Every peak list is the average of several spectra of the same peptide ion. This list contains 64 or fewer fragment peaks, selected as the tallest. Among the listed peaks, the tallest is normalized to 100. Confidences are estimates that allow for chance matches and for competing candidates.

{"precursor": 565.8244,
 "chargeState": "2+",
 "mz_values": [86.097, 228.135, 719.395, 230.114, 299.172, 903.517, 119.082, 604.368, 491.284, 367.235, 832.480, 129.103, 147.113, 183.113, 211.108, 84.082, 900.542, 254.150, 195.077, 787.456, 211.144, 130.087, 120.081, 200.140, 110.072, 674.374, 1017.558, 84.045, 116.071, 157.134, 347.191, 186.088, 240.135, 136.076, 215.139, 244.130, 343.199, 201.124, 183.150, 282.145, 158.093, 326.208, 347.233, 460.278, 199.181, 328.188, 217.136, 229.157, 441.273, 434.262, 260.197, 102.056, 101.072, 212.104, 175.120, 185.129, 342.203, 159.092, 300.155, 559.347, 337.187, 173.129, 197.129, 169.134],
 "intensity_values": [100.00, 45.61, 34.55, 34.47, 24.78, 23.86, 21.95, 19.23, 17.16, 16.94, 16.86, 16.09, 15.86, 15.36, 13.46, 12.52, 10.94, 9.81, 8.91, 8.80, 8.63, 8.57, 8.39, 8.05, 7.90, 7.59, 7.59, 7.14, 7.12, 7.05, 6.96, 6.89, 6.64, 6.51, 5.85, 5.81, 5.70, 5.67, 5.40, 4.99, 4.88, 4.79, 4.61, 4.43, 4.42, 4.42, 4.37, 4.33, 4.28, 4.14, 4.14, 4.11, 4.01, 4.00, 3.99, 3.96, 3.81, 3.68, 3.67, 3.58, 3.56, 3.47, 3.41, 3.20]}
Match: LNALDIGSSLK
P(correct): 99%
Modifications: none
Elemental formula: C49H87N13O17
Explained intensity: 62%
Backbone bonds with an ion: 10 of 10
Order taken from the database: none
Fragment assignments:
m/z 84.082: imm(K-NH3)
m/z 86.097: imm(L/I)
m/z 129.103: y1-H2O+
m/z 130.087: y1-NH3+
m/z 147.113: y1+
m/z 157.134: int(AL-CO)
m/z 158.093: int(NA-CO)
m/z 173.129: int(SL-CO)
m/z 183.113: int(SL-H2O)
m/z 185.129: int(AL)
m/z 186.088: int(NA)
m/z 200.140: a2+
m/z 201.124: int(SL)
m/z 211.108: b2-NH3+
m/z 228.135: b2+
m/z 260.197: y2+
m/z 282.145: b3-NH3+
m/z 299.172: b3+
m/z 300.155: int(ALD)
m/z 342.203: int(LDI)
m/z 347.233: y3+
m/z 434.262: y4+
m/z 491.284: y5+
m/z 604.368: y6+
m/z 719.395: y7+
m/z 832.480: y8+
m/z 903.517: y9+
m/z 1017.558: y10+

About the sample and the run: The sample analysed here came from Escherichia coli. These are HCD spectra.